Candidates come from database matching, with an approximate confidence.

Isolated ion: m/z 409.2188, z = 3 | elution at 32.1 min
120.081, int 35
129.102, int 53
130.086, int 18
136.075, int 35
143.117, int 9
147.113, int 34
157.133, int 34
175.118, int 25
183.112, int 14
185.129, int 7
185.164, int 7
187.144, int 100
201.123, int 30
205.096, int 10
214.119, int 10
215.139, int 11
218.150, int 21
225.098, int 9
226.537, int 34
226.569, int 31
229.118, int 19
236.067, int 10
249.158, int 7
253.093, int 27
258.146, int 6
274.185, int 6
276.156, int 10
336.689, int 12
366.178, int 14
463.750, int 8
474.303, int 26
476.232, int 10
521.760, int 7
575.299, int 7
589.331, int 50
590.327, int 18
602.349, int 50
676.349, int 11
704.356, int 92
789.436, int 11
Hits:
1. ALDHLTVEEAK: 0.99
Elemental formula: C53H88N14O19 | Calculated mass: 1224.6350 Da | Mass error: -0.4 ppm | Bonds covered: 8 of 10 | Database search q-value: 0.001 | Source protein: Carbamate kinase (arcC, A0ABX5QT10) | Taxon: Fervidobacterium changbaicum | Precursor neutral mass: 1224.635 Da
Labelled peaks:
147.113	y1
218.150	y2
476.232	y4
575.299	y5
676.349	y6
789.436	y7
463.750	y8++
185.129	b2
129.102	y1-H2O
130.086	y1-NH3
201.123	y2-NH3
157.133	a2
366.178	internal LDH

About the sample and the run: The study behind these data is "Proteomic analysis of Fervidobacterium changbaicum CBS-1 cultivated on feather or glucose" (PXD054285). Source species: Fervidobacterium changbaicum. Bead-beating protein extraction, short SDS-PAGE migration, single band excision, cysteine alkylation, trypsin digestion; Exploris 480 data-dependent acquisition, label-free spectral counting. Sample conditions: strain: CBS-1; genome: CP026721. The peptides result from digestion with trypsin. The instrument was Orbitrap Exploris 480.